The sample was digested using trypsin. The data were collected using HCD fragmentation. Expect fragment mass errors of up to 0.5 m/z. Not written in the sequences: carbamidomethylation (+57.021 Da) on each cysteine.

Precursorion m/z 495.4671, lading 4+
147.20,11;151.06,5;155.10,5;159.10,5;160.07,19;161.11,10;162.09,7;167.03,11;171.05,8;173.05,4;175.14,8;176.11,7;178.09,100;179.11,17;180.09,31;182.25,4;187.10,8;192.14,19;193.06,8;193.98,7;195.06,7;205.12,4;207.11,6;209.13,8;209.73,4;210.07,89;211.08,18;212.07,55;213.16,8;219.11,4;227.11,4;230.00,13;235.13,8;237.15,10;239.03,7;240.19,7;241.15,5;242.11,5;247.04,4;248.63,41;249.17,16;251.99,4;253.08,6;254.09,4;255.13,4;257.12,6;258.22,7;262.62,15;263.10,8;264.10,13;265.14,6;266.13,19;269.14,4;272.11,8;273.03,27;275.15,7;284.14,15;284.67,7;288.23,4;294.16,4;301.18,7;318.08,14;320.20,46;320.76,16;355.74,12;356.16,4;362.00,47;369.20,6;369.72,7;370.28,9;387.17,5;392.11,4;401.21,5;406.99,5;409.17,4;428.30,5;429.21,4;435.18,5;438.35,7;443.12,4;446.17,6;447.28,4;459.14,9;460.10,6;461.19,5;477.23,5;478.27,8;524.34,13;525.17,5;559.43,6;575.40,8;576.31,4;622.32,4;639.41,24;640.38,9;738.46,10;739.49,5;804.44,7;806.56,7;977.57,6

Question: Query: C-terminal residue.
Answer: Lysine [K].

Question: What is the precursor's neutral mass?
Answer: 1977.839 Da = 4 × (m/z − 1.00728).

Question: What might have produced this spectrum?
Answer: DRDHDVYTGNCAHYQK (prob. 99%)

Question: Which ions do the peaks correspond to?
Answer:
147.20 y1
262.62 b4^2
272.11 b2
320.20 b5^2
387.17 b3
438.35 y3
524.34 b4
525.17 b4 iso1
575.40 y4
576.31 y4 iso1
639.41 b5
640.38 b5 iso1
738.46 b6
739.49 b6 iso1
806.56 y6
977.57 y8

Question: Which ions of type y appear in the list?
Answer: y1, y3, y4, y6 and y8.

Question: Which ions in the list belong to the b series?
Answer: b2, b3, b4, b5 and b6.

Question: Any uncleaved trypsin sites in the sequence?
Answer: Yes, 1; the enzyme did not cut after R2.